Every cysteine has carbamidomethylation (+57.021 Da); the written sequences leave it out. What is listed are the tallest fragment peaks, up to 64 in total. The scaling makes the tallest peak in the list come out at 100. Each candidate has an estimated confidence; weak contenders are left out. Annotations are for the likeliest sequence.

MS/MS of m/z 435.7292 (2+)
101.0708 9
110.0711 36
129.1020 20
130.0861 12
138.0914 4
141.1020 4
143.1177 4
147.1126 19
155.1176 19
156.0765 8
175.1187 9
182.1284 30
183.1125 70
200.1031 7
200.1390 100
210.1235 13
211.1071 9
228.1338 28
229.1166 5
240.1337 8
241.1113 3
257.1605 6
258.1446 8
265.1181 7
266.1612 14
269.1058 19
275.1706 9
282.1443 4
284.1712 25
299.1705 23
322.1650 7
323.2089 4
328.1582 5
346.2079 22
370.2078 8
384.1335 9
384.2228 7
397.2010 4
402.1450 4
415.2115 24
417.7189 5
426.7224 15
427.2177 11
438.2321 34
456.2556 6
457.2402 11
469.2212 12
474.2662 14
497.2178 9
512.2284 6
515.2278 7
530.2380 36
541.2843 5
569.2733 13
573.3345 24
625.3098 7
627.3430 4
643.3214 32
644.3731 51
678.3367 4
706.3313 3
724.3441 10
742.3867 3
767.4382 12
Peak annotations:
147.1126 → y1 +K
284.1712 → y2 +H
415.2115 → y3 +M
530.2380 → y4 +D
643.3214 → y5 +L
322.1650 → y5^2
742.3867 → y6 +V
228.1338 → b2 +QV
724.3441 → b6
129.1020 → y1-H2O
130.0861 → y1-NH3
266.1612 → y2-H2O
397.2010 → y3-H2O
512.2284 → y4-H2O
625.3098 → y5-H2O
210.1235 → b2-H2O
211.1071 → b2-NH3
323.2089 → b3-H2O
438.2321 → b4-H2O
569.2733 → b5-H2O
706.3313 → b6-H2O
101.0708 → a1
200.1390 → a2
426.7224 → prec-H2O^2
427.2177 → prec-NH3^2
229.1166 → LD internal
241.1113 → MH-CO internal
269.1058 → MH internal
384.1335 → DMH internal
497.2178 → LDMH internal
110.0711 → immonium H
Candidate sequences:
- QVLDMHK [99%]
Modifications: none; Molecular formula: C37H63N11O11S; Matched intensity: 56%; Bonds covered: 6 of 6; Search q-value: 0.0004; Order not shown by the fragments: none

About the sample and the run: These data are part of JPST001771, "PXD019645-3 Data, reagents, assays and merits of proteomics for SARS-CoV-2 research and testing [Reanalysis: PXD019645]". The sample: material: cells. Cleavage enzyme: trypsin. The experiment used Orbitrap Fusion Lumos as its mass spectrometer.